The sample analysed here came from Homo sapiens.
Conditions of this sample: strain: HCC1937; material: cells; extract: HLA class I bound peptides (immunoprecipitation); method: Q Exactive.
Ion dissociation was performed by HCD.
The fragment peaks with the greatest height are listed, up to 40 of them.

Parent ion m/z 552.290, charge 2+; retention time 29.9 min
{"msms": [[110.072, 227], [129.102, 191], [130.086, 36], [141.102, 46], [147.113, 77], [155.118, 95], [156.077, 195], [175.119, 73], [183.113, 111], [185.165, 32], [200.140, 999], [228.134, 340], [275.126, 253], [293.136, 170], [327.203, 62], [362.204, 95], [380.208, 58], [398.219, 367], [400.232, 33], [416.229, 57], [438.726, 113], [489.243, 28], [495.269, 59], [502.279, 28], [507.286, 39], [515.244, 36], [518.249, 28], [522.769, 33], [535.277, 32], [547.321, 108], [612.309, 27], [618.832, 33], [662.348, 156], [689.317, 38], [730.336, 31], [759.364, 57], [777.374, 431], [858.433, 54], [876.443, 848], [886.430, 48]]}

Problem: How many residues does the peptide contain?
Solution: The peptide is 10 residues long.

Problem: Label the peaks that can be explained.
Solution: [(200.14, "a2"), (876.44, "y8"), (777.37, "y7"), (228.13, "b2"), (129.10, "y1-H2O"), (662.35, "y6"), (438.73, "y8^2"), (547.32, "y5"), (362.20, "y3"), (147.11, "y1"), (327.20, "b3"), (495.27, "y9^2"), (759.36, "y7-H2O"), (858.43, "y8-H2O"), (130.09, "y1-NH3")]

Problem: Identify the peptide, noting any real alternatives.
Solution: NIVDDGKSQK, 99%